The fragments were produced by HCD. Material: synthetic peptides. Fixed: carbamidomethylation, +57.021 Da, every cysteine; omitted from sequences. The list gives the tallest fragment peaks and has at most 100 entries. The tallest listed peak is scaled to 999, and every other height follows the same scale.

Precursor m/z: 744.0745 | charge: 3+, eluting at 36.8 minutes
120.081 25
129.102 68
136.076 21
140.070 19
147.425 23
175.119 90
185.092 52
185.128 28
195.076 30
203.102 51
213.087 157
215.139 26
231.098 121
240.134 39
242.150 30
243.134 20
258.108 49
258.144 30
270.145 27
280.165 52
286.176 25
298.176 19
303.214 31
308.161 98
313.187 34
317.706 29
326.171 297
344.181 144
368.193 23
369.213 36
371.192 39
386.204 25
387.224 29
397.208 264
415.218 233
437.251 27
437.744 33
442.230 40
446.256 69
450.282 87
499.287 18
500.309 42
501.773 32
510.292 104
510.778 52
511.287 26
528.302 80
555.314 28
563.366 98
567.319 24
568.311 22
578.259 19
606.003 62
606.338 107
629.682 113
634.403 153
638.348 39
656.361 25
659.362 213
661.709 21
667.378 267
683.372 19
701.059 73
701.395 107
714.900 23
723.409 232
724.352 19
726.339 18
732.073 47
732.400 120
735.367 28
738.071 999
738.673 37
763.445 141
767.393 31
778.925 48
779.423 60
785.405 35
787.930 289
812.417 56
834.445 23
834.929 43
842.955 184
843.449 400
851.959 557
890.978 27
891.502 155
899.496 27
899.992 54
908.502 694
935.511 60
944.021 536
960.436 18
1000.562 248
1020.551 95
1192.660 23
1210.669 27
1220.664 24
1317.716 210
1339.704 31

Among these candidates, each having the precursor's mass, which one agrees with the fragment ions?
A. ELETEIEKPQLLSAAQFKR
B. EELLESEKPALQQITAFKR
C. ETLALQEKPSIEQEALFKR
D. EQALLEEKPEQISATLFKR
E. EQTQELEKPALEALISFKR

C: ETLALQEKPSIEQEALFKR. For the b and y ions, the match counts are 5 for A, 4 for B, 30 for C, 9 for D and 5 for E.

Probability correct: 99%
Ions assigned:
120.081 → imm. F
175.119 → y1
185.092 → int. PS
185.128 → int. LA
203.102 → a2
213.087 → b2-H2O
215.139 → int. TL
231.098 → b2
240.134 → int. EK-H2O
242.150 → int. LQ
243.134 → int. IE
258.108 → int. QE
258.144 → int. EK
280.165 → int. PSI-H2O
286.176 → int. TLA
298.176 → int. PSI
303.214 → y2
313.187 → int. ALQ
317.706 → y5(2+)
326.171 → b3-H2O
344.181 → b3
368.193 → int. QEK-H2O
371.192 → int. LQE
386.204 → int. QEK
387.224 → a4
397.208 → b4-H2O
415.218 → b4
437.251 → y7-H2O(2+)
437.744 → y7-NH3(2+)
442.230 → int. ALQE
446.256 → y7(2+)
450.282 → y3
499.287 → int. LQEK
500.309 → a5
501.773 → y8-H2O(2+)
510.292 → b5-H2O
510.778 → y8(2+)
528.302 → b5
563.366 → y4
567.319 → y9(2+)
629.682 → y16(3+)
634.403 → y5
638.348 → b6-H2O
656.361 → b6
659.362 → y11(2+)
667.378 → y17(3+)
701.059 → y18(3+)
701.395 → y18(3+) M+1
714.900 → y12-NH3(2+)
723.409 → y12(2+)
738.071 → p-H2O(3+)
763.445 → y6
767.393 → b7-H2O
778.925 → y13-H2O(2+)
779.423 → y13-NH3(2+)
785.405 → b7
787.930 → y13(2+)
842.955 → y14-H2O(2+)
843.449 → y14-NH3(2+)
851.959 → y14(2+)
890.978 → b16(2+)
891.502 → y7
899.496 → y15-H2O(2+)
899.992 → y15-NH3(2+)
908.502 → y15(2+)
935.511 → y16-NH3(2+)
944.021 → y16(2+)
1000.562 → y17(2+)
1020.551 → y8
1192.660 → b11-H2O
1210.669 → b11
1220.664 → y10
1317.716 → y11
1339.704 → b12